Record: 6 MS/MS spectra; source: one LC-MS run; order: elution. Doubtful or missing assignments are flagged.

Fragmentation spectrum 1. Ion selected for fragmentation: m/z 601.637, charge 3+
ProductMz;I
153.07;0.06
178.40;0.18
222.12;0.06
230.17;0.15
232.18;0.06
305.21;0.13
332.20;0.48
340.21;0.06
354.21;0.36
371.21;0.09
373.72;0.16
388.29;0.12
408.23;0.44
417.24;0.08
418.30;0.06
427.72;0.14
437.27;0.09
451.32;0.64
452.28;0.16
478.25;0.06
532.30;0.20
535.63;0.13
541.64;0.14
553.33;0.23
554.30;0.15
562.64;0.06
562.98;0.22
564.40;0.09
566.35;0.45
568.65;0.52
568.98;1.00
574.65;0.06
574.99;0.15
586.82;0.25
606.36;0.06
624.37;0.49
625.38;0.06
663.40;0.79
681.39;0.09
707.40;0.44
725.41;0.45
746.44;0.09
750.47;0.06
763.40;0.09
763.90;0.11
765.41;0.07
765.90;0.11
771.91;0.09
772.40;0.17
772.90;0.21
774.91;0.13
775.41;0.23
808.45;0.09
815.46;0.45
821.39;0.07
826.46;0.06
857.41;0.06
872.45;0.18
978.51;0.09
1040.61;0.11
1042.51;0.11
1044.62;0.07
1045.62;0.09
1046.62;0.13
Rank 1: (tmtpro)-FTATM(ox)ST(ph)PDK(tmtpro)
Estimated probability: 0.90
Other possibilities: (tmtpro)-FTATM(ox)S(ph)TPDK(tmtpro), probability 0.05
Same sequence; the site is what is uncertain.
Labelled peaks, taking the likeliest candidate: y1 at 451.32, y2 at 566.35, y3 at 663.40, y3(2+) at 332.20, b1 at 452.28, b2 at 553.33, b3 at 624.37, b4 at 725.41, b5 at 872.45, y4-H3PO4 at 746.44, y4-H3PO4(2+) at 373.72, y5-H3PO4(2+) at 417.24, b3-H2O at 606.36, b4-H2O at 707.40, b5-CH4SO at 808.45, b7-H3PO4 at 1042.51, intact tag at 305.21

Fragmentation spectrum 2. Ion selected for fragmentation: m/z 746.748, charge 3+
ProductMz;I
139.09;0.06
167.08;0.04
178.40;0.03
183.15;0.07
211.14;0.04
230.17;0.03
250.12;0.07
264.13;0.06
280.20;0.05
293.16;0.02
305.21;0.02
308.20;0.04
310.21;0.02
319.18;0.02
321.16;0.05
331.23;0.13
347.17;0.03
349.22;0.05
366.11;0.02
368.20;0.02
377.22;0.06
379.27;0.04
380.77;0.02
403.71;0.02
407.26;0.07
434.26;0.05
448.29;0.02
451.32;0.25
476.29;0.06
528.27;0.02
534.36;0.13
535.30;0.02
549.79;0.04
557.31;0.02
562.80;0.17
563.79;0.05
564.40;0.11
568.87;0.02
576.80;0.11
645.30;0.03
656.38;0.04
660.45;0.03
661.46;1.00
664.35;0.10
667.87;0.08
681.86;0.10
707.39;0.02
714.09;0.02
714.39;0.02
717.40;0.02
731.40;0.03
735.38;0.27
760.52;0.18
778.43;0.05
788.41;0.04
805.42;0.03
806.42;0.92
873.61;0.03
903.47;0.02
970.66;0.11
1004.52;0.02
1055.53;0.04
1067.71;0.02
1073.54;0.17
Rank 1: (tmtpro)-ETEAAPTS(ph)PPIVPLK(tmtpro)
Estimated probability: 0.99
Labelled peaks: y1 at 451.32, y2 at 564.40, y3 at 661.46, y3(2+) at 331.23, y4 at 760.52, y4(2+) at 380.77, y5 at 873.61, y6 at 970.66, y7 at 1067.71, y7(2+) at 534.36, b1 at 434.26, b2 at 535.30, b3 at 664.35, b4 at 735.38, b5 at 806.42, b6 at 903.47, b7 at 1004.52, y8-H3PO4(2+) at 568.87, b5-H2O at 788.41, b8-H3PO4 at 1073.54, a4 at 707.39, a5 at 778.43, prec-H3PO4(3+) at 714.09, internal-PI-CO at 183.15, internal-PI at 211.14, internal-PPI at 308.20, internal-PIV at 310.21, internal-PTS(ph) at 366.11, internal-PPIV at 407.26, intact tag at 305.21

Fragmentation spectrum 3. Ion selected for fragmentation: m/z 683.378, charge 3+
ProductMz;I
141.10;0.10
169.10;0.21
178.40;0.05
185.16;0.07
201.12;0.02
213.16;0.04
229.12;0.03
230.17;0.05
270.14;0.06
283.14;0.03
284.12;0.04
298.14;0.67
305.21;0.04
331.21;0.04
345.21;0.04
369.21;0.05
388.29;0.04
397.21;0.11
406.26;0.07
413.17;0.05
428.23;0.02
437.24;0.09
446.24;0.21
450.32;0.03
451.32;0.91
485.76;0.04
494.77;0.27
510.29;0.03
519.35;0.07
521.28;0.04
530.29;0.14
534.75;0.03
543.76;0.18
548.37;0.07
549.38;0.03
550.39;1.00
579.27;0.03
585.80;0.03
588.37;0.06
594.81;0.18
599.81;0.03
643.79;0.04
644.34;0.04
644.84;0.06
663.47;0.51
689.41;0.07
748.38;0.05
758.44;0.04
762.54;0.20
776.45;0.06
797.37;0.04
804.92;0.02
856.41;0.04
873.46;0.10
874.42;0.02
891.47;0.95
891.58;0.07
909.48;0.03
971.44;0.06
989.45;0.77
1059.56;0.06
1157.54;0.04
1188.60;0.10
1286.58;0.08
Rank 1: (tmtpro)-TIS(ph)TSDPAEVLVK(tmtpro)
Estimated probability: 0.90
Other possibilities: (tmtpro)-TIST(ph)SDPAEVLVK(tmtpro), probability 0.05
Same sequence; the site is what is uncertain.
Labelled peaks, taking the likeliest candidate: y1 at 451.32, y2 at 550.39, y3 at 663.47, y4 at 762.54, y5 at 891.58, b1 at 406.26, b2 at 519.35, b5 at 874.42, b6 at 989.45, b8 at 1157.54, b9 at 1286.58, b3-H3PO4 at 588.37, b4-H3PO4 at 689.41, b5-H3PO4 at 776.45, b5-H2O at 856.41, b6-H3PO4 at 891.47, b6-H2O at 971.44, b8-H3PO4 at 1059.56, b9-H3PO4 at 1188.60, internal-PA-CO at 141.10, internal-PA at 169.10, internal-VL-CO at 185.16, internal-EV-CO at 201.12, internal-VL at 213.16, internal-EV at 229.12, internal-DPA at 284.12, internal-PAE at 298.14, internal-PAEV at 397.21, internal-DPAE at 413.17, internal-PAEVL at 510.29, intact tag at 305.21

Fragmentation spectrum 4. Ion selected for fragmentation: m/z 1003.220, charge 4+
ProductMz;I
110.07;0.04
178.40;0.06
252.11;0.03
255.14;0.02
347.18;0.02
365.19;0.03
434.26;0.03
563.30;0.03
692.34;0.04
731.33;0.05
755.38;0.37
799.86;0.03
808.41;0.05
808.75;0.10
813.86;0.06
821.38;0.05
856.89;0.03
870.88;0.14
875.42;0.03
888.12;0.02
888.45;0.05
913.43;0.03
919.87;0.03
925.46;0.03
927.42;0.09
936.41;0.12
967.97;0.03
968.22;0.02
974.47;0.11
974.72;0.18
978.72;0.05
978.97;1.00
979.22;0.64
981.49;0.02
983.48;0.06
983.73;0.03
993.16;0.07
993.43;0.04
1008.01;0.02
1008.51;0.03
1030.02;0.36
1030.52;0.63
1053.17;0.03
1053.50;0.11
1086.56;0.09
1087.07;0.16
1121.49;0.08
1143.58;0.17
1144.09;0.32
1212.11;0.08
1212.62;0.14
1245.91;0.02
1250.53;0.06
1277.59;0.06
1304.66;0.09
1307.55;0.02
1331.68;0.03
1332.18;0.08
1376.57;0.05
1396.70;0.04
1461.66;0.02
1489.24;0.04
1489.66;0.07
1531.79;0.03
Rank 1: (tmtpro)-EEEEDGQEGS(ph)IHNLPLVTSQRPFYDGPMPTPR
Estimated probability: 0.99
Labelled peaks: y7 at 755.38, y11 at 1277.59, y15(2+) at 875.42, y17(2+) at 981.49, y18(2+) at 1030.02, y19(2+) at 1086.56, y20(2+) at 1143.58, y21(2+) at 1212.11, y21(3+) at 808.41, b1 at 434.26, b2 at 563.30, b3 at 692.34, b4 at 821.38, b5 at 936.41, b6 at 993.43, b7 at 1121.49, b8 at 1250.53, b9 at 1307.55, b13(2+) at 919.87, y2-NH3 at 255.14, y24-H3PO4(2+) at 1331.68, b10-H3PO4 at 1376.57, b11-H3PO4 at 1489.66, b12-H3PO4(2+) at 813.86, b13-H3PO4(2+) at 870.88, b14-H3PO4(2+) at 927.42, prec-H3PO4(4+) at 978.72, internal-IHN at 365.19, H immonium at 110.07, y21(3+) isotope at 808.75, y18(2+) isotope at 1030.52, y19(2+) isotope at 1087.07, y20(2+) isotope at 1144.09, y21(2+) isotope at 1212.62, y24-H3PO4(2+) isotope at 1332.18

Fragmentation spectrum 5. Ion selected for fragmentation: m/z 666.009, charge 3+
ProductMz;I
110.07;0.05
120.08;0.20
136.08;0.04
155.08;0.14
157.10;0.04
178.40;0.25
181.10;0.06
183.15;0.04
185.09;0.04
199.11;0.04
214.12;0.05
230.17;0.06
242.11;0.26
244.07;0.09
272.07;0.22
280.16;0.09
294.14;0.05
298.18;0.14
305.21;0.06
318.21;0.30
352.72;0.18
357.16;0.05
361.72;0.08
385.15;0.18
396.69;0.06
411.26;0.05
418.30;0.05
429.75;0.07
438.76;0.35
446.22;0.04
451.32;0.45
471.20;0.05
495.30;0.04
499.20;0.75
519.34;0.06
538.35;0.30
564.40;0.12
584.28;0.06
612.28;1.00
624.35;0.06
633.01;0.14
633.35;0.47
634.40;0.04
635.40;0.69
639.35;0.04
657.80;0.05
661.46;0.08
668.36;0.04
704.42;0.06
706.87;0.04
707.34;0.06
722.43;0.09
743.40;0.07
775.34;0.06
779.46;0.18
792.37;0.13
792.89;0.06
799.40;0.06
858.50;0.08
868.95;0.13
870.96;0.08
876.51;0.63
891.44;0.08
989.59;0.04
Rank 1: (ac)-S(ph)C(cam)INLPTVLPGSPSK(tmtpro)
Estimated probability: 0.99
Labelled peaks: y1 at 451.32, y2 at 538.35, y3 at 635.40, y3(2+) at 318.21, y4 at 722.43, y4(2+) at 361.72, y5 at 779.46, y6 at 876.51, y6(2+) at 438.76, y7 at 989.59, y7(2+) at 495.30, y4-H2O at 704.42, y4-H2O(2+) at 352.72, y6-H2O at 858.50, y6-H2O(2+) at 429.75, b2-H3PO4 at 272.07, b3-H3PO4 at 385.15, b4-H3PO4 at 499.20, b5-H3PO4 at 612.28, prec-H3PO4(3+) at 633.35, internal-PG at 155.08, internal-SP-CO at 157.10, internal-PT-H2O at 181.10, internal-SP at 185.09, internal-PT at 199.11, internal-PGS at 242.11, internal-PTV-H2O at 280.16, internal-PTV at 298.18, internal-LPTV at 411.26, intact tag at 305.21

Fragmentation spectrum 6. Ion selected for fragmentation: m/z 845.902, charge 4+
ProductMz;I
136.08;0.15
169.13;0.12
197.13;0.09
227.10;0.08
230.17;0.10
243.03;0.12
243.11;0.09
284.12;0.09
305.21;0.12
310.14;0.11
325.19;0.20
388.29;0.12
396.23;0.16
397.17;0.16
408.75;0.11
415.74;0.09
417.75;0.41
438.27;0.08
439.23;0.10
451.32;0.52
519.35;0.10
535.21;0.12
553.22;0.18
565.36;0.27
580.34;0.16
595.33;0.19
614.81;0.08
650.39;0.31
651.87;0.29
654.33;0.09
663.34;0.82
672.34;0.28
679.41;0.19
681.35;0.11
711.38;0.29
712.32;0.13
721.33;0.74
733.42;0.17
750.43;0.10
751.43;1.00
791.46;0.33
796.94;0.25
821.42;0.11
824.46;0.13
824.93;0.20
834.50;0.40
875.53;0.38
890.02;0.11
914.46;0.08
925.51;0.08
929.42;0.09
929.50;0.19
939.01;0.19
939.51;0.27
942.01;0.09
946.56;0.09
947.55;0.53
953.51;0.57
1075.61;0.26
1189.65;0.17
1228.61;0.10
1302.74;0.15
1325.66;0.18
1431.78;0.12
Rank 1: (tmtpro)-GAFMLEPEGMSPMEPAGVS(ph)PM(ox)PGTQK(tmtpro)
Estimated probability: 0.25
Other possibilities: (tmtpro)-GAFMLEPEGM(ox)S(ph)PMEPAGVSPMPGTQK(tmtpro), probability 0.15; (tmtpro)-GAFMLEPEGM(ox)SPMEPAGVS(ph)PMPGTQK(tmtpro), probability 0.10; (tmtpro)-GAFMLEPEGMSPM(ox)EPAGVS(ph)PMPGTQK(tmtpro), probability 0.05
Same sequence; the site is what is uncertain.
Labelled peaks, taking the likeliest candidate: y1 at 451.32, y5 at 834.50, y5(2+) at 417.75, b3 at 580.34, b4 at 711.38, b5 at 824.46, b6 at 953.51, y5-H2O(2+) at 408.75, a6 at 925.51, intact tag at 305.21

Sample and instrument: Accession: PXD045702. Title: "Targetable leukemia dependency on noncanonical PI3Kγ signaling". The sample is from Homo sapiens. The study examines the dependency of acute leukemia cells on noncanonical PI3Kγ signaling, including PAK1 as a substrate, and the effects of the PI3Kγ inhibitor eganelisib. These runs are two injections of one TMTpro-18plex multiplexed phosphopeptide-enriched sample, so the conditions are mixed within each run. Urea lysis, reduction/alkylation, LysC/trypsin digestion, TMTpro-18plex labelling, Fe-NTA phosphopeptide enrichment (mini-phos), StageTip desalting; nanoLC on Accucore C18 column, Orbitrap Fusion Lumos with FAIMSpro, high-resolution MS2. Sample details: extract: phosphopeptide enrichment (Fe-NTA). Peptides were generated by digestion with trypsin. Fragmentation by HCD; spectra measured on Orbitrap Fusion Lumos.